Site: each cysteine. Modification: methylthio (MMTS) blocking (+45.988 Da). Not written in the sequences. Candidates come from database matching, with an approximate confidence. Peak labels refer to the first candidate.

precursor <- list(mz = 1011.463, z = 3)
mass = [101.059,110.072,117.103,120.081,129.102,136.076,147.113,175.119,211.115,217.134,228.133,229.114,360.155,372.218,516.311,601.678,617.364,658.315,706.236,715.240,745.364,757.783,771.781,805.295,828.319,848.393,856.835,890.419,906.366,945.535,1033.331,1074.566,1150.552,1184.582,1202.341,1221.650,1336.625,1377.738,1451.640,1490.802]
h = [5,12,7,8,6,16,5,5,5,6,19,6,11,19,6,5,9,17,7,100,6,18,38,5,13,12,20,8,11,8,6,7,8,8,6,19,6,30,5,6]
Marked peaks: b13²⁺ (715.240), b14²⁺ (771.781), y12 (1377.738), b16²⁺ (856.835), b2 (228.133), y10 (1221.650), b15²⁺ (828.319), imm H (110.072), b17²⁺ (906.366), y5 (617.364), y21-NH3²⁺ (1150.552), y8 (945.535), imm F (120.081), b13-H2O²⁺ (706.236), y9 (1074.566), y1-H2O (129.102), b9 (1033.331), y13 (1490.802), y4 (516.311), y1 (147.113)
Peptide candidates: {"VQCSDHDSDGSHDLIGVFETNLTQLQK": "very likely"}
Backbone bonds with an ion: 12 of 26; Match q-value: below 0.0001; Source protein: Copine-3 (CPNE1, A0A8V0ZZN9); Protein positions: 210-236; Taxon: Gallus gallus; Neutral mass: 3031.367 Da

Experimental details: Taxonomy: Gallus gallus. Recorded for this sample: strain: specific-pathogen-free White Leghorn; material: spleen; time: 4 days post-infection. Cleaved with trypsin. Note that the instrument was Q Exactive.